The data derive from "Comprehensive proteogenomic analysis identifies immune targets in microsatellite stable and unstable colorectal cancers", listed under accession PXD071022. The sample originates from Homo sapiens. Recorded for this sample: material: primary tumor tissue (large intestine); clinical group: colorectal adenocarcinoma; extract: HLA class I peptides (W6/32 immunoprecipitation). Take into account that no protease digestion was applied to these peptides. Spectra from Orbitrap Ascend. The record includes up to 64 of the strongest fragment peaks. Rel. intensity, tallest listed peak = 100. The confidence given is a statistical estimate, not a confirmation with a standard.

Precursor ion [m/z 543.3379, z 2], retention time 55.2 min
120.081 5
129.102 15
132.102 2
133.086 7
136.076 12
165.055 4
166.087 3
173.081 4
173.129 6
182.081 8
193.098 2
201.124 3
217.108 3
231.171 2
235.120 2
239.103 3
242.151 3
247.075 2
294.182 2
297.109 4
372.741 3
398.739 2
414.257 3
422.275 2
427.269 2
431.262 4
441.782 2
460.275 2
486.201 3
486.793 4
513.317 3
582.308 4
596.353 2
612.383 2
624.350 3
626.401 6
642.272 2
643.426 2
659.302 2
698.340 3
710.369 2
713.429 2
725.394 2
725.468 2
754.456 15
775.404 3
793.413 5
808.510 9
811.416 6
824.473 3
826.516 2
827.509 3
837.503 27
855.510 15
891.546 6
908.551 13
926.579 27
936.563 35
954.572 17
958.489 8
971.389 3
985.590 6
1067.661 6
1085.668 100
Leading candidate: REKVLQTVL 95%
Modified residues: none
Elemental formula: C48H88N14O14
Matched intensity: 55%
Cleavages seen: 5 of 8
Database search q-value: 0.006
Protein's organism: Homo sapiens
Order not fixed by the main ion series: R1-V4
Fragment annotation:
y1	132.10
y2	231.17
y4	460.28
b4	513.32
b5	626.40
b6	754.46
b7	855.51
b8	954.57
b7-H2O	837.50
b8-H2O	936.56
a7	827.51
a8	926.58
parent	1085.67
Probable co-eluting peptide: KFIDTTSKF, 2+, precursor 543.80. Ions: y1 166.09, y2 294.18, y6 698.34, b7 793.41, y7 811.42, y8 958.49